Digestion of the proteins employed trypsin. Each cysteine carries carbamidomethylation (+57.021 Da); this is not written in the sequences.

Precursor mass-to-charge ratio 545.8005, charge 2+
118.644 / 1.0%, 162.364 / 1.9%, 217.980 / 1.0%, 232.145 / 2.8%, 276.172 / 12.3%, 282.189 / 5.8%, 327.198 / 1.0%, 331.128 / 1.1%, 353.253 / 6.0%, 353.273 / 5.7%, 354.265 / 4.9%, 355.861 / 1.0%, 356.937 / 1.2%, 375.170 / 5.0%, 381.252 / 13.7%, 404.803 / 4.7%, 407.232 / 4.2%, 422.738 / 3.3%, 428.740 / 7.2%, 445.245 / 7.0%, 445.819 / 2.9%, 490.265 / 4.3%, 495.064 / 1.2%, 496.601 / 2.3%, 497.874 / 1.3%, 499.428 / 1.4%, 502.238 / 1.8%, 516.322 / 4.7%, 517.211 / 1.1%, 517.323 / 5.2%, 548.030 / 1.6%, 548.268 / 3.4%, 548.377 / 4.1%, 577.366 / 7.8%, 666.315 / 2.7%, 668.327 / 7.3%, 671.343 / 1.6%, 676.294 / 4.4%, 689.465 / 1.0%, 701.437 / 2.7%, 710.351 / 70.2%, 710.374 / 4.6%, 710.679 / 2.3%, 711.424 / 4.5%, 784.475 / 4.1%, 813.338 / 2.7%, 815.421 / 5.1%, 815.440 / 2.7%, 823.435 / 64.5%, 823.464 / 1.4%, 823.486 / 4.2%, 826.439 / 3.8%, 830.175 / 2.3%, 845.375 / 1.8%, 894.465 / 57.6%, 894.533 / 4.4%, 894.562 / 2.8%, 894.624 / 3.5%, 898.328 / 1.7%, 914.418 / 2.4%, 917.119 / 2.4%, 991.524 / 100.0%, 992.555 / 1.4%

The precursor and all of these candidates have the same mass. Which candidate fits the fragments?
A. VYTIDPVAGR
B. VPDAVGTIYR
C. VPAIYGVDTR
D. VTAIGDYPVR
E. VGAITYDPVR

Select C (VPAIYGVDTR).

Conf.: 99%
Identified fragments:
ion	m/z
y9	991.524
y6	710.351
y7	823.435
y8	894.465
b4	381.252
y2	276.172
internal PAIY	445.245
y4	490.265
b8	815.440